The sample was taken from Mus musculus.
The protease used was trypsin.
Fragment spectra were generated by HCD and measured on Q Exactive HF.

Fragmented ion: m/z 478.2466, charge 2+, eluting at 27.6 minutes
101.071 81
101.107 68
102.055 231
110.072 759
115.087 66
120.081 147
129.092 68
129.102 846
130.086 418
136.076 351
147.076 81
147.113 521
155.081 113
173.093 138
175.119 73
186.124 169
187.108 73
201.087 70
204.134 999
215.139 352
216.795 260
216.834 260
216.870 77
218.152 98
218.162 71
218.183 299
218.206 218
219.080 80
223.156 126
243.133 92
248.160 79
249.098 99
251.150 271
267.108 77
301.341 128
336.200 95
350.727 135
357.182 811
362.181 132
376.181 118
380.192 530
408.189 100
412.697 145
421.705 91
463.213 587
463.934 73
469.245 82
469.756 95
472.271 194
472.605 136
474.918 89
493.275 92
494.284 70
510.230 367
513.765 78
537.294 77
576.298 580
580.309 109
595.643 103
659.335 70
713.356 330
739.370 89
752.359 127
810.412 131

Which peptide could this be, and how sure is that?
LEHLSGDGK (very strong, 99%)

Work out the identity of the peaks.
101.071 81 ?
101.107 68 K immonium
102.055 231 E immonium
110.072 759 H immonium
115.087 66 ?
120.081 147 ?
129.092 68 ?
129.102 846 y1-H2O
130.086 418 y1-NH3
136.076 351 ?
147.076 81 ?
147.113 521 y1
155.081 113 ?
173.093 138 ?
175.119 73 ?
186.124 169 y2-H2O
187.108 73 y2-NH3
201.087 70 ?
204.134 999 y2
215.139 352 a2
216.795 260 ?
216.834 260 ?
216.870 77 ?
218.152 98 ?
218.162 71 ?
218.183 299 ?
218.206 218 ?
219.080 80 ?
223.156 126 int. HL-CO
243.133 92 b2
248.160 79 ?
249.098 99 int. EH-H2O
251.150 271 int. HL
267.108 77 int. EH
301.341 128 ?
336.200 95 ?
350.727 135 ?
357.182 811 y7^2
362.181 132 b3-H2O
376.181 118 y4
380.192 530 b3
408.189 100 ?
412.697 145 y8-H2O^2
421.705 91 y8^2
463.213 587 y5
463.934 73 ?
469.245 82 precursor-H2O^2
469.756 95 ?
472.271 194 ?
472.605 136 ?
474.918 89 ?
493.275 92 b4
494.284 70 ?
510.230 367 ?
513.765 78 ?
537.294 77 ?
576.298 580 y6
580.309 109 b5
595.643 103 ?
659.335 70 ?
713.356 330 y7
739.370 89 ?
752.359 127 b7
810.412 131 ?

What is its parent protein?
ATP-dependent 6-phosphofructokinase, platelet type (Pfkp, Q9WUA3), residues 16 to 24.

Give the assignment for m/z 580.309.
The annotation at m/z 580.309 is b5, which stands for the first 5 residues (LEHLS), charge 1+.